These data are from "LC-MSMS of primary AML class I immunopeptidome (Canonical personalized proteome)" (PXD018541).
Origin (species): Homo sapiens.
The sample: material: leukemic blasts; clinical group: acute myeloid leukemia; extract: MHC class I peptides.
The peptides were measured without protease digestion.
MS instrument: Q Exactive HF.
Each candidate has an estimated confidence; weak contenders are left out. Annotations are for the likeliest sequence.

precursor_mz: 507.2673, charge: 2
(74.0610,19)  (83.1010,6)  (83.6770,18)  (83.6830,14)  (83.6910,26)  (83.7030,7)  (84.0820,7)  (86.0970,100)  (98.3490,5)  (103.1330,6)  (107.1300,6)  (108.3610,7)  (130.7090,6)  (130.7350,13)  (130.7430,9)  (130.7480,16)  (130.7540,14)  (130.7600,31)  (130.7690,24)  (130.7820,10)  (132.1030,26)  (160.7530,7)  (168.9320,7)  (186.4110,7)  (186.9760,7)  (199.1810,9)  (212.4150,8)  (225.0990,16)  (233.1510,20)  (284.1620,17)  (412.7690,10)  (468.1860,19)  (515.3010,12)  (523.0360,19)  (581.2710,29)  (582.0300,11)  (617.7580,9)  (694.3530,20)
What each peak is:
132.1030 y1 +I
233.1510 y2 +T
225.0990 b2 +SH
468.1860 b4 +QD
581.2710 b5 +I
694.3530 b6 +L
74.0610 imm T
86.0970 imm L/I
Shortlist:
1. SHQDILSTI: near certain
Modified residues: none
Molecular formula: C43H72N12O16
Monoisotopic mass: 1012.5189 Da
Precursor mass error: +1.1 ppm
Cleavages seen: 6 of 8
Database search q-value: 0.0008
Protein match: Replication factor C subunit 5 (RFC5, P40937)
Measured neutral mass: 1012.520 Da
Order not fixed by the main ion series: S1-H2, Q3-D4